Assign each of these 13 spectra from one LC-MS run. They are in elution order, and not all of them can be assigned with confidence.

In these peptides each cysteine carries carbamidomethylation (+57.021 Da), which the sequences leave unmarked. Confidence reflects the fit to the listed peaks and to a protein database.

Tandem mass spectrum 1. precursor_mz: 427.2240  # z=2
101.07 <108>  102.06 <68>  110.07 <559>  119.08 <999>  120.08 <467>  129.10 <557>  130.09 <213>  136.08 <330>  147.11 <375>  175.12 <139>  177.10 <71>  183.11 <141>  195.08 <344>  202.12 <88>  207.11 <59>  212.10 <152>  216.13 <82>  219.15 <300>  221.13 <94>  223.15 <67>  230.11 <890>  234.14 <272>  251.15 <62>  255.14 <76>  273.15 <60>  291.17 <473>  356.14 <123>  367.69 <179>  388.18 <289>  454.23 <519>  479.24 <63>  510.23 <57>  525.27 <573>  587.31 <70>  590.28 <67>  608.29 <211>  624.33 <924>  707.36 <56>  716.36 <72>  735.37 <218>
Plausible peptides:
1) TQVAYGSK | firm
Fragment matches:
y6 624.33
b2 230.11
y5 525.27
y1-H2O 129.10
y4 454.23
y3 291.17
y1 147.11
immonium Y 136.08
y2 234.14
y7-NH3 735.37
y1-NH3 130.09
y7-H2O^2 367.69
b2-H2O 212.10
immonium Q 101.07
a2 202.12
y2-H2O 216.13
y3-H2O 273.15

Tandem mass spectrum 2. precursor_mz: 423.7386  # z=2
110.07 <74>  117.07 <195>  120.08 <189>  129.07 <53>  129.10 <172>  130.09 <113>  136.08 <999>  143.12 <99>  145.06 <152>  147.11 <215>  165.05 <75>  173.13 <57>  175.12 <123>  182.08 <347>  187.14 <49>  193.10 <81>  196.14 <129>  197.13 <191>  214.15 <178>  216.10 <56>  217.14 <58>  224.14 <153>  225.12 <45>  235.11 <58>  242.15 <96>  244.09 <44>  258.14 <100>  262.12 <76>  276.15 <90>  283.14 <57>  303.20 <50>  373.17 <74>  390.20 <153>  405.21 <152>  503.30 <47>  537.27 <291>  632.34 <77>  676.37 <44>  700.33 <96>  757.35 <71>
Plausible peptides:
1) LTEGLTGR | good
2) LQKSNEK | speculative
Fragment matches (first sequence):
b2-H2O 197.13
y1 175.12
y6 632.34
a2 187.14
y5 503.30

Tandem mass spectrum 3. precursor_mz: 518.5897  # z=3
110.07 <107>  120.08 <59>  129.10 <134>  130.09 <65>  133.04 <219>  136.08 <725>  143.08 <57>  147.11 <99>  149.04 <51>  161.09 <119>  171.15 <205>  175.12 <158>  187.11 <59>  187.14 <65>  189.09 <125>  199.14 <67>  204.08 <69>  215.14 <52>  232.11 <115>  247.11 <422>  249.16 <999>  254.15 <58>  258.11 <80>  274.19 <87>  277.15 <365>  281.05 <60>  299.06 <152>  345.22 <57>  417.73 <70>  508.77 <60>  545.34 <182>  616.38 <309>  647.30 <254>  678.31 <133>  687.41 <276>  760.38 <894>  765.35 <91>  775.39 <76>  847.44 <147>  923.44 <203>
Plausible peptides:
1) VVAGELNHDDTEVR | tentative
Fragment matches:
a2 171.15
y1 175.12
y12^2 678.31
immonium H 110.07
y2 274.19
b2 199.14

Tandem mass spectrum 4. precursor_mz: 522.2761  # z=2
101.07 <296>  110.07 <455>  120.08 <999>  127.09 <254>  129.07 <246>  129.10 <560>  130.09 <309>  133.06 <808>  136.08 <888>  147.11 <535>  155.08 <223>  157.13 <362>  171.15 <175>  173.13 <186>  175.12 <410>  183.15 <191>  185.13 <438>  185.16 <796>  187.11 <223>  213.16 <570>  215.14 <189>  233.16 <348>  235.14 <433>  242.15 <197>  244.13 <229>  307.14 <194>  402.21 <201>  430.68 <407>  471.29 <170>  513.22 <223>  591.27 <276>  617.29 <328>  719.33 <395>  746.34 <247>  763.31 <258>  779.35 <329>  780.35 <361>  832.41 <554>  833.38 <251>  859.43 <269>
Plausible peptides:
1) LALENAEQR | good
Fragment matches:
b2 185.13
y1 175.12
a2 157.13
y5 617.29
immonium Q 101.07
y7 859.43
y6 746.34

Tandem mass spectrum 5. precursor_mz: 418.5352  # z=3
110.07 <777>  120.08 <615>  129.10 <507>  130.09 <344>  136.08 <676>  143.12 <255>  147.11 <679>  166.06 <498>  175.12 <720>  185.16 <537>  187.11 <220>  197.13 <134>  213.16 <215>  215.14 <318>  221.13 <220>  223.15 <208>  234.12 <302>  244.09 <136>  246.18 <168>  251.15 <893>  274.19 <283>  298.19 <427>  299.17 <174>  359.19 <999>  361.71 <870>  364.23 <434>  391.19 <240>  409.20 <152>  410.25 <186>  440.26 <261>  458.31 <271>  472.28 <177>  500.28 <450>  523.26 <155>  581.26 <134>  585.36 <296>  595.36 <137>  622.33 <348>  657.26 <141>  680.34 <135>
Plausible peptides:
1) DFHEQPPEVR | good
Fragment matches:
immonium H 110.07
y1 175.12
immonium F 120.08
y4 500.28
y2 274.19
y5^2 299.17
b5 657.26

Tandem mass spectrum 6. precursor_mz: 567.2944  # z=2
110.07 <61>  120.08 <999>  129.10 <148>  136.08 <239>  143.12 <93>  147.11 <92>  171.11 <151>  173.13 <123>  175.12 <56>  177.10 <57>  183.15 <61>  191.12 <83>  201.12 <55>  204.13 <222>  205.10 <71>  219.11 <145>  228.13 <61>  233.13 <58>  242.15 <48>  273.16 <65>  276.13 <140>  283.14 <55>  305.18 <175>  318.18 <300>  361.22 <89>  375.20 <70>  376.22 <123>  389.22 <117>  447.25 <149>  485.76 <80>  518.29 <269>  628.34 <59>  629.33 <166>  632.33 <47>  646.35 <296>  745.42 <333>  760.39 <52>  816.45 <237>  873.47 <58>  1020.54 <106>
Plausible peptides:
1) YPLQVDVDGK | good
Fragment matches:
immonium Y 136.08
y2 204.13
y1-H2O 129.10
y1 147.11
y9^2 485.76
y8 873.47
a2 233.13
y7 760.39
y6 632.33

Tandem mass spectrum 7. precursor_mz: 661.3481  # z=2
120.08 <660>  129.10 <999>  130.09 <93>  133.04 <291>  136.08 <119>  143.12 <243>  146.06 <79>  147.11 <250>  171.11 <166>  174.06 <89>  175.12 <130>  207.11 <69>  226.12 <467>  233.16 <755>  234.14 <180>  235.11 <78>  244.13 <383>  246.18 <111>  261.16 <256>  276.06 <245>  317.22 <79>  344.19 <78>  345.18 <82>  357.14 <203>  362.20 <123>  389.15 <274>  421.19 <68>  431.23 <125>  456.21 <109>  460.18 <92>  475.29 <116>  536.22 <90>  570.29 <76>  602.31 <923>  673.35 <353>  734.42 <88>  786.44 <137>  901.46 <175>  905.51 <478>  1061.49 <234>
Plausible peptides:
1) (+42.01)-MDKPSFVIQSK | firm
Fragment matches:
y1-H2O 129.10
immonium F 120.08
y8 905.51
y1 147.11
y2 234.14
internal PSFV 431.23
y3 362.20
y4 475.29
y1-NH3 130.09
b1 174.06
y3-NH3 345.18
a1 146.06
y3-H2O 344.19

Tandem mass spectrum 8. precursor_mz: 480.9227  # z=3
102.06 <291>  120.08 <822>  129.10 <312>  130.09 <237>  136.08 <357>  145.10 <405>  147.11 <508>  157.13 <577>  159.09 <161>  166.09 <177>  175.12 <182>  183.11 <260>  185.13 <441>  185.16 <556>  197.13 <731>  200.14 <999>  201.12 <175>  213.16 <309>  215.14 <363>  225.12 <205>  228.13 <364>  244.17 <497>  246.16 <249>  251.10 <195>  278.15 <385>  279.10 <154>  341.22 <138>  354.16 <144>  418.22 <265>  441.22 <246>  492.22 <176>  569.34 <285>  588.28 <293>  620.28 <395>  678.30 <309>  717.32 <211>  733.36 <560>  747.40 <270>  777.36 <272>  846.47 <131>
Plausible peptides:
1) TANLLMDEHGLVK | tentative
Fragment matches:
y1 147.11
a2 145.10
y1-H2O 129.10
immonium E 102.06
y1-NH3 130.09

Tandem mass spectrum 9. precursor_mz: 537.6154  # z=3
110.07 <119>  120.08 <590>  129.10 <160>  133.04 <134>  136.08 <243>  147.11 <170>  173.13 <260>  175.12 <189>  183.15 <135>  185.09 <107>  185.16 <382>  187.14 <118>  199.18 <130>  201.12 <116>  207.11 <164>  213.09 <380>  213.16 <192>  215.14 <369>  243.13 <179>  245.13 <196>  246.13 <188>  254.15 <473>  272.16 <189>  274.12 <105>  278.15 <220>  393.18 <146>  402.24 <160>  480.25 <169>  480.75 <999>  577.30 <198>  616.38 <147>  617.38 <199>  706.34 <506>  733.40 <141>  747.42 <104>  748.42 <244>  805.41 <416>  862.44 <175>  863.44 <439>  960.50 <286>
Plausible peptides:
1) LECLVENSLHIQR | tentative
Fragment matches:
a2 215.14
y1 175.12
b2 243.13
immonium C(cam) 133.04
immonium H 110.07
Likely co-fragmented peptide: IPDMTIINR [z=2] - y3 402.24, y5 616.38, y6 747.42, y7 862.44

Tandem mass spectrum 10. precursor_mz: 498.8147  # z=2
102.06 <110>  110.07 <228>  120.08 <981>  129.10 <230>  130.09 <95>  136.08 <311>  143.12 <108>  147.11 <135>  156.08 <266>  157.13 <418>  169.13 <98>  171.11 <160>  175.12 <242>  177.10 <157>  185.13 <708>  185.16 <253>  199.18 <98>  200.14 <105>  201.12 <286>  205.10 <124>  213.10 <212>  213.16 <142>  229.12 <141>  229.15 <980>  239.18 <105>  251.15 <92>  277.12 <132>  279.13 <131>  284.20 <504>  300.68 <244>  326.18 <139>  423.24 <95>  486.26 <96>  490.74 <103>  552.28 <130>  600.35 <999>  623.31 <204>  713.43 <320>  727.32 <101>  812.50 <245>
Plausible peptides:
1) ALVLPSQIR | good
Fragment matches:
y5 600.35
b2 185.13
b3 284.20
a2 157.13
y6 713.43
y7 812.50
y5^2 300.68
y1 175.12
y4-NH3 486.26

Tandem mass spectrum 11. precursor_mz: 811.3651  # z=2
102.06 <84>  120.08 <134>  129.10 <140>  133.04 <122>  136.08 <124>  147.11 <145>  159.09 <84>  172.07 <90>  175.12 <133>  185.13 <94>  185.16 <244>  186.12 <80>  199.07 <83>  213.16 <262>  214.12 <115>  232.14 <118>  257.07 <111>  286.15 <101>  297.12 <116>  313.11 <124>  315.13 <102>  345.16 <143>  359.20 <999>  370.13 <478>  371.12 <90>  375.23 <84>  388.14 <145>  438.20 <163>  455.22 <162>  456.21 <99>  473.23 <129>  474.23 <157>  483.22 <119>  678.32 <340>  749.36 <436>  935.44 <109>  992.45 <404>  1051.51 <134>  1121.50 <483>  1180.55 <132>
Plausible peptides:
1) ESNGIEGWAGFDPSR | firm
Fragment matches:
y3 359.20
y10 1121.50
b4-H2O 370.13
y7 749.36
y9 992.45
y6 678.32
y4 474.23
b4 388.14
immonium F 120.08
y1 175.12
b3-H2O 313.11
b5-H2O 483.22
y8 935.44
b4-NH3 371.12
internal NG 172.07
a1 102.06
immonium W 159.09
b2-H2O 199.07

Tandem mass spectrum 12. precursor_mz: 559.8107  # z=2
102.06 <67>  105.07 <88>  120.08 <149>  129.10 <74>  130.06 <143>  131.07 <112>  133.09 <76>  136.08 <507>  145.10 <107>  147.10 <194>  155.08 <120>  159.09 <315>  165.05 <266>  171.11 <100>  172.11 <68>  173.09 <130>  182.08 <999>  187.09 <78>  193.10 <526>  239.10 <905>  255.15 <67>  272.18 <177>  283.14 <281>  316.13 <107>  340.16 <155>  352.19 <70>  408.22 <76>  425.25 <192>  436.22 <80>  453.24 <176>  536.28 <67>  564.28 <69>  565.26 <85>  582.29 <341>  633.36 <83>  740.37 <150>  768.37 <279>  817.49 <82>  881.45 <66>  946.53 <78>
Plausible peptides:
1) ATEALLEMLK | good
Fragment matches:
b2 173.09
b2-H2O 155.08
a2 145.10
y5 633.36
y7 817.49
y8 946.53
y1-H2O 129.10
immonium E 102.06

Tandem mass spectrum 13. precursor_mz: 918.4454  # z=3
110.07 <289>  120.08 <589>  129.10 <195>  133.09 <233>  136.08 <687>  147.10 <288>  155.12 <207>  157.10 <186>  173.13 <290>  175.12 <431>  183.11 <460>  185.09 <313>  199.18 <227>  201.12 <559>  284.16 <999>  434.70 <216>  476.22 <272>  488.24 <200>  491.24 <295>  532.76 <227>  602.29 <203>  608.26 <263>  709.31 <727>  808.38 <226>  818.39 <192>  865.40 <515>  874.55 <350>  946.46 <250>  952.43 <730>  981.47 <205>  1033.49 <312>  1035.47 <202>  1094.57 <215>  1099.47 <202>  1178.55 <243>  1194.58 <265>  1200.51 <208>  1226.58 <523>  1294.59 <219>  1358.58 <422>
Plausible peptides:
1) LSTPSFGDLNHLISATM(+15.99)SGVTCCLR | good
Fragment matches:
b3-H2O 284.16
y8 952.43
y5 709.31
immonium F 120.08
b2 201.12
y22^2 1226.58
y7 865.40
b2-H2O 183.11
y1 175.12
y12 1358.58
internal PS 185.09
a2 173.13
immonium H 110.07
y22-CH4SO^2 1194.58
y4 608.26
y6 808.38
y12-CH4SO 1294.59
y10 1200.51
y9-CH4SO 1035.47
y9 1099.47
internal GV-CO 129.10
internal GV 157.10

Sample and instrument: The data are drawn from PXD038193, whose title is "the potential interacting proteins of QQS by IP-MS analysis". Origin (species): Arabidopsis thaliana. The study looks for proteins that interact with QQS in Arabidopsis anthers at flower stages 12-15. Anthers from plants overexpressing tagged QQS (35S:QQS-Flag or 35S:QQS-GFP) and from wild type were immunoprecipitated with anti-FLAG or anti-GFP and analysed by MS. Wild type serves as the background control for each tag. Experimental condition: material: anthers; time: flower stage 12-15; genotype: QQS overexpression (35S:QQS-Flag); extract: anti-FLAG immunoprecipitation. Protein cleavage by trypsin. Which instrument and fragmentation? LTQ and HCD.